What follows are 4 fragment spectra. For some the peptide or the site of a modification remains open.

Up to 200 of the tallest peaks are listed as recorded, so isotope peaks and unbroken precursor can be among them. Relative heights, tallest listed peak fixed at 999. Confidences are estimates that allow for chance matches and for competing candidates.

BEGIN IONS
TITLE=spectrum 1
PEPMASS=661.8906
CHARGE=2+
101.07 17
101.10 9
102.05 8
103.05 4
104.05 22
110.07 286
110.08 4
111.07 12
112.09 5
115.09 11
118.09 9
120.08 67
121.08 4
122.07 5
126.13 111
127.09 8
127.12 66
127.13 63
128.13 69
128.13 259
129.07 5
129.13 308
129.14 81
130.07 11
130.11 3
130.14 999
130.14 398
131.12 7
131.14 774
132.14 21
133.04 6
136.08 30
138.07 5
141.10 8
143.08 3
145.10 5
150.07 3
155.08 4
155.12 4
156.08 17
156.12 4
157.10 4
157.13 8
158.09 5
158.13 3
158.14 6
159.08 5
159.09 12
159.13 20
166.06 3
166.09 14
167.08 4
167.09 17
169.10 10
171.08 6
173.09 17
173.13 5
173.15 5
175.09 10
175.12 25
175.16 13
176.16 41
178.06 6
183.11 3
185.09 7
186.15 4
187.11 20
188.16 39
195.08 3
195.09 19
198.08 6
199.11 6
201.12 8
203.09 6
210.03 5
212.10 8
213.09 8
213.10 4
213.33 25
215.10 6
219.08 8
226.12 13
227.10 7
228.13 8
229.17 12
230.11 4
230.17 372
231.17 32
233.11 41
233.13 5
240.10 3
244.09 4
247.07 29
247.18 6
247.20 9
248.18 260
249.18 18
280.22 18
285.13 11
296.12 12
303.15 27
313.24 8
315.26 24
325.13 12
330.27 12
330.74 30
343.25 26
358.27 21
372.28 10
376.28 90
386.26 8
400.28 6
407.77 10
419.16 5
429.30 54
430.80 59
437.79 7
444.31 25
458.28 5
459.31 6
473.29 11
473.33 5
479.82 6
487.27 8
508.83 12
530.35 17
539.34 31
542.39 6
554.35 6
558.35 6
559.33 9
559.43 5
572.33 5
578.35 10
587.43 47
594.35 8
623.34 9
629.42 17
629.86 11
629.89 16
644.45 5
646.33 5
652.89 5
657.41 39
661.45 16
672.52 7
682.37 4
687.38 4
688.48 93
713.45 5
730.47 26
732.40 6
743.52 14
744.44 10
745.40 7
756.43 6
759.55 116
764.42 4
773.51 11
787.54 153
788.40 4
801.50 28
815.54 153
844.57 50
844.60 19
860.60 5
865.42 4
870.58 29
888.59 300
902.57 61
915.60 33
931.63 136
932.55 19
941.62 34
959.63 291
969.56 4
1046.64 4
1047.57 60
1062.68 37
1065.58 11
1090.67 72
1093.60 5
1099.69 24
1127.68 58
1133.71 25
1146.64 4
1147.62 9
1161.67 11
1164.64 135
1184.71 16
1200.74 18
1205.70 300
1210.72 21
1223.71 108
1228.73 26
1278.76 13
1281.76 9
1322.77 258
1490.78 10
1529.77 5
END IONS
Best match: [TMT6plex]-K[TMT6plex]TVTAMDV, 99%
Theoretical neutral mass: 1321.7681 Da | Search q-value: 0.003
Ions assigned: 130.14 [tag reporter], 131.14 [tag reporter], 130.14 [tag reporter], 230.17 [cleaved tag], 129.13 [tag reporter], 888.59 [b4], 1205.70 [b7], 959.63 [b5], 128.13 [tag reporter], 1322.77 [parent], 787.54 [b3], 931.63 [a5], 759.55 [a3], 126.13 [tag reporter], 688.48 [b2], 129.14 [tag reporter], 1090.67 [b6], 128.13 [tag reporter], 127.12 [tag reporter], 127.13 [tag reporter], 587.43 [b1], 233.11 [y2], 1062.68 [a6], 941.62 [b5-H2O], 231.17 [cleaved tag 13C], 870.58 [b4-H2O], 104.05 [immonium M], 132.14 [tag reporter 13C], 118.09 [y1], 594.35 [b7-H2O^2], 215.10 [y2-H2O], 652.89 [parent-H2O^2], 419.16 [int. TAMD], 559.43 [a1], 860.60 [a4]

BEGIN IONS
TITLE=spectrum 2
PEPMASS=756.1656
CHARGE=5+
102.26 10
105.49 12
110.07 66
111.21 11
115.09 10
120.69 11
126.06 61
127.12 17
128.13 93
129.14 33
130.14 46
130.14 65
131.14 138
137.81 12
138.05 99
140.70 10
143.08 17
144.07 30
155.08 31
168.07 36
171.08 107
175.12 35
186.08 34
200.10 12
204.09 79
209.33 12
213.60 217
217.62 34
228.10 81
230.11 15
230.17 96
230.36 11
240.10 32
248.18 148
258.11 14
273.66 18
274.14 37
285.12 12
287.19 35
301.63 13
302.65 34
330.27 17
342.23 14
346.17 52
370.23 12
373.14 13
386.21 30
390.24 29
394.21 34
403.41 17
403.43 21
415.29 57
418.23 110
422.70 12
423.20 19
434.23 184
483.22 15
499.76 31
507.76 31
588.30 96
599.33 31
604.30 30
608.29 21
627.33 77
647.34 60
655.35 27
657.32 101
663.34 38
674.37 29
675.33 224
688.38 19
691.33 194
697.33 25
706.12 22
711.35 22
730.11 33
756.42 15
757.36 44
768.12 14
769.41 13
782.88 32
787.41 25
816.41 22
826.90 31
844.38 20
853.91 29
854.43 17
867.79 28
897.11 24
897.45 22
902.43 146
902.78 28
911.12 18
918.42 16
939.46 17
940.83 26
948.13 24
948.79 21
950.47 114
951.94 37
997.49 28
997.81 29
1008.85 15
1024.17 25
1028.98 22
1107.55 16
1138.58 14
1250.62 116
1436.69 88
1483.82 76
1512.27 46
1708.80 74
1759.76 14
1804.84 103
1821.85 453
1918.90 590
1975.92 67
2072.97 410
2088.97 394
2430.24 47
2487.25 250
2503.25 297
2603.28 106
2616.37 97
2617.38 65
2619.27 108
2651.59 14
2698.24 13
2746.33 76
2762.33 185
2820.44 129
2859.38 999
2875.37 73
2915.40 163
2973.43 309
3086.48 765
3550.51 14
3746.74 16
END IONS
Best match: [TMT6plex]-GM[Oxidation]P[Oxidation]GSP[Oxidation]GGP[Oxidation]GSDGK[TMT6plex]PGPP[Oxidation]GSQGESGRP[Oxidation]GPP[Oxidation]GPSGPR, 35%; or [TMT6plex]-GM[Oxidation]P[Oxidation]GSPGGP[Oxidation]GSDGK[TMT6plex]P[Oxidation]GPP[Oxidation]GSQGESGRP[Oxidation]GP[Oxidation]PGPSGPR, 15%; or [TMT6plex]-GMP[Oxidation]GSP[Oxidation]GGP[Oxidation]GSDGK[TMT6plex]P[Oxidation]GPP[Oxidation]GSQGESGRP[Oxidation]GP[Oxidation]PGPSGPR, 5%
The fragments leave the site open.
Ions assigned (first sequence): 2859.38 [y28], 3086.48 [y31], 1918.90 [y20], 1821.85 [y19], 2072.97 [y22], 2973.43 [y30], 2487.25 [y24], 691.33 [b5], 434.23 [b2], 902.43 [y19-H2O^2], 131.14 [tag reporter], 1250.62 [y13], 950.47 [y10], 171.08 [int. P[Oxidation]G], 1804.84 [y19-NH3], 230.17 [cleaved tag], 128.13 [tag reporter], 1436.69 [y15], 228.10 [int. P[Oxidation]GG], 627.33 [b5-CH4SO], 2746.33 [y27], 1708.80 [y18], 1975.92 [y21], 130.14 [tag reporter], 415.29 [int. GK[TMT6plex]], 2430.24 [y23], 130.14 [tag reporter], 663.34 [a5], 175.12 [y1], 287.19 [b1], 129.14 [tag reporter], 240.10 [int. P[Oxidation]GS-H2O], 782.88 [y16^2], 155.08 [int. PG], 604.30 [b4], 787.41 [int. P[Oxidation]GSDGK[TMT6plex]], 897.11 [y26^3], 127.12 [tag reporter], 854.43 [b8-CH4SO], 143.08 [int. P[Oxidation]G-CO], 918.42 [b8], 483.22 [int. PP[Oxidation]GSQ], 258.11 [int. P[Oxidation]GS], 373.14 [int. P[Oxidation]GSD], 285.12 [int. GGP[Oxidation]G], 370.23 [b2-CH4SO], 200.10 [y4-NH3^2]

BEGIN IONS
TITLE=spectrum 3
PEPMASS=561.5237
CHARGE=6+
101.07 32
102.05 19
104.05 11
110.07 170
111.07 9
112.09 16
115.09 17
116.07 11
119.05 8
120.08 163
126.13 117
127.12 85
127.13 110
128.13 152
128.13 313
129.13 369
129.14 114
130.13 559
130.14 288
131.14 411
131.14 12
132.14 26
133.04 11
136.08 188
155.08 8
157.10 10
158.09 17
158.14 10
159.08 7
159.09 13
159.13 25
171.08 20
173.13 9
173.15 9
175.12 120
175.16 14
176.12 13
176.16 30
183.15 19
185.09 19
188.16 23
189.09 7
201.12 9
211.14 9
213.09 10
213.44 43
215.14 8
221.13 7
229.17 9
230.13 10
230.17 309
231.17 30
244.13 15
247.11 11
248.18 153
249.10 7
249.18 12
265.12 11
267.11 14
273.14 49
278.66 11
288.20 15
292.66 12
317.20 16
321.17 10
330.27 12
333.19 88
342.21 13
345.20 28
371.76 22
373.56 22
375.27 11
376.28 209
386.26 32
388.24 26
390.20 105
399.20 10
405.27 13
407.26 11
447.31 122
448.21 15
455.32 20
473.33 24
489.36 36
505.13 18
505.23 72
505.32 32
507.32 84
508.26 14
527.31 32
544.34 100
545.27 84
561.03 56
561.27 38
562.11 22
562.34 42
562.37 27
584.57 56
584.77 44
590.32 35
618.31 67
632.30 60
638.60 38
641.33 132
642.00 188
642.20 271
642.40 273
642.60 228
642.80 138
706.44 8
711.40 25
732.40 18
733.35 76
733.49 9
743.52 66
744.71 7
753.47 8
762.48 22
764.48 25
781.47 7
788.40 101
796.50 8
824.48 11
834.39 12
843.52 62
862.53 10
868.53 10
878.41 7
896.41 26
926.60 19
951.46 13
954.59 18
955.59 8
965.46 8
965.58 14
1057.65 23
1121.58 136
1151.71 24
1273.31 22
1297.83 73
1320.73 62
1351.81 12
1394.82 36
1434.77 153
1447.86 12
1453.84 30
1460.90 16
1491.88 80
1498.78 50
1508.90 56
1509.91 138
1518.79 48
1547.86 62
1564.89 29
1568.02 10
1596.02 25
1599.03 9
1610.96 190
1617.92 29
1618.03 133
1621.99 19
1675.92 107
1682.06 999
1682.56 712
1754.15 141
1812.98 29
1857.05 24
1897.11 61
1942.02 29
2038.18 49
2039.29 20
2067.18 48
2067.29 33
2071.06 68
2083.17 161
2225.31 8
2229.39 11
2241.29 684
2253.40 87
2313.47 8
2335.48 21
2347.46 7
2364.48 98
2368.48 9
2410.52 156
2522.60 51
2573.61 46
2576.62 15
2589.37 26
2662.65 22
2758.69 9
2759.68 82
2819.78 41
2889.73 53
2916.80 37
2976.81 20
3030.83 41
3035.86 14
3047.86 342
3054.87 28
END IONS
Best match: [TMT6plex]-SARPSILPSK[TMT6plex]DVK[TMT6plex]PK[TMT6plex]PIADAK[TMT6plex], 90%
Theoretical neutral mass: 3363.0992 Da | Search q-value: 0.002
Ions assigned: 1682.56 [parent^2], 130.13 [tag reporter], 131.14 [tag reporter], 129.13 [tag reporter], 128.13 [tag reporter], 230.17 [cleaved tag], 130.14 [tag reporter], 376.28 [y1], 1610.96 [b11], 2410.52 [y14], 128.13 [tag reporter], 1754.15 [y10], 447.31 [y2], 126.13 [tag reporter], 129.14 [tag reporter], 127.13 [tag reporter], 544.34 [b3], 127.12 [tag reporter], 1297.83 [y8], 843.52 [y6], 2067.29 [b13], 527.31 [b3-NH3], 231.17 [cleaved tag 13C], 388.24 [b2], 132.14 [tag reporter 13C], 711.40 [b5-NH3], 2039.29 [a13], 926.60 [a7], 954.59 [b7], 112.09 [immonium R-NH3], 317.20 [b1], 131.14 [tag reporter], 824.48 [b6-NH3], 955.59 [b7 13C], 2313.47 [y13]

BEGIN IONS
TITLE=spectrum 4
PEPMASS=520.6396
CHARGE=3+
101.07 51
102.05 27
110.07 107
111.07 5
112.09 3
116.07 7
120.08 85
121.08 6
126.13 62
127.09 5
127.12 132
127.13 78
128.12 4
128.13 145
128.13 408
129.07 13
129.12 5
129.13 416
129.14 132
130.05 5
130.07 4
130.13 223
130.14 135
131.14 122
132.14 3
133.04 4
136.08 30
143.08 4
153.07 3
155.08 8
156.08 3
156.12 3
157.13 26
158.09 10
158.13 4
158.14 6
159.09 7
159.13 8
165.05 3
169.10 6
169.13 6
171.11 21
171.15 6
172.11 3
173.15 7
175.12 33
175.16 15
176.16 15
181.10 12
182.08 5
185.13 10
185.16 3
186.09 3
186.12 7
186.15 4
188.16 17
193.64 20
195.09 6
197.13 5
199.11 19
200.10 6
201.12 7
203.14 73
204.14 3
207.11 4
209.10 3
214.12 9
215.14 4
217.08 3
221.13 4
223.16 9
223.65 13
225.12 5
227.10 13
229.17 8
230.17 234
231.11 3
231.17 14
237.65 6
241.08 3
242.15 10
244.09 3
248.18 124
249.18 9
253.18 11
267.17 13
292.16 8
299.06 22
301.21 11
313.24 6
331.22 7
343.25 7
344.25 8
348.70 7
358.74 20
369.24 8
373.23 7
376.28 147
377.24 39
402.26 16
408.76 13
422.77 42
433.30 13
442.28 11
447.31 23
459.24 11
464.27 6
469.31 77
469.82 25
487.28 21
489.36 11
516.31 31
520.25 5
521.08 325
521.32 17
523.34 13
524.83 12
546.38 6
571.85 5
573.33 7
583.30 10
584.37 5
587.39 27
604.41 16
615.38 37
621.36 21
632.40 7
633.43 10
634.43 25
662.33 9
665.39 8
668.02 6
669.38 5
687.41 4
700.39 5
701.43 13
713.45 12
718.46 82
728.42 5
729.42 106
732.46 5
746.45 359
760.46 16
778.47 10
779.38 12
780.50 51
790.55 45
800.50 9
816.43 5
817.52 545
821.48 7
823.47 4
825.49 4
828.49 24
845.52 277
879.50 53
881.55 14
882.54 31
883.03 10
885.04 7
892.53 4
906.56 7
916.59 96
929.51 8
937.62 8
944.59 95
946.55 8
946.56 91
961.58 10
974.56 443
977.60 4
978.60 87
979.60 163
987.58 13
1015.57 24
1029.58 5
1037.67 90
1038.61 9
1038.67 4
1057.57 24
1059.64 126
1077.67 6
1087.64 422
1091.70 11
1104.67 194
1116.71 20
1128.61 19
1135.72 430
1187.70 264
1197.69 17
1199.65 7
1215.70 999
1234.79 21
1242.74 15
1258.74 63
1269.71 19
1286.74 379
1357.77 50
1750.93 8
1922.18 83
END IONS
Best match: [TMT6plex]-K[TMT6plex]EEELQAALA, 99%
Theoretical neutral mass: 1558.8972 Da | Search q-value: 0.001
Ions assigned: 1215.70 [b6], 817.52 [a3], 974.56 [b4], 1087.64 [b5], 129.13 [tag reporter], 128.13 [tag reporter], 1286.74 [b7], 845.52 [b3], 1187.70 [a6], 230.17 [cleaved tag], 130.13 [tag reporter], 128.13 [tag reporter], 130.14 [tag reporter], 127.12 [tag reporter], 129.14 [tag reporter], 1059.64 [a5], 131.14 [tag reporter], 946.56 [a4], 127.13 [tag reporter], 203.14 [y2], 1258.74 [a7], 126.13 [tag reporter], 101.07 [immonium Q], 1357.77 [b8], 102.05 [immonium E], 828.49 [b3-NH3], 358.74 [b2^2], 1269.71 [b7-NH3], 1197.69 [b6-H2O], 231.17 [cleaved tag 13C], 242.15 [int. LQ], 185.13 [y2-H2O], 200.10 [int. QA], 128.12 [tag reporter], 143.08 [int. AA], 132.14 [tag reporter 13C], 172.11 [int. QA-CO], 204.14 [y2 13C]

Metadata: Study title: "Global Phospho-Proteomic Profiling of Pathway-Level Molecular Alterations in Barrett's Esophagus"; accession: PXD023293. Material from Homo sapiens was analysed. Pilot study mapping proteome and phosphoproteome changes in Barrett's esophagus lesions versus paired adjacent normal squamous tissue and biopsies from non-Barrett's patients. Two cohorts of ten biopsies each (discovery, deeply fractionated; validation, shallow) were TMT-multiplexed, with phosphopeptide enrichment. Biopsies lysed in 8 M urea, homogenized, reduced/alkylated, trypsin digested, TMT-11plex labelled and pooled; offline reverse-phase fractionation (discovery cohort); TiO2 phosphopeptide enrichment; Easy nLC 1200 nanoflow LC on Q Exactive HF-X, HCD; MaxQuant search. Proteolysis was carried out with trypsin. MS used: Q Exactive HF-X. Multiply charged fragments may be listed at their singly charged m/z, since the data were charge-deconvoluted.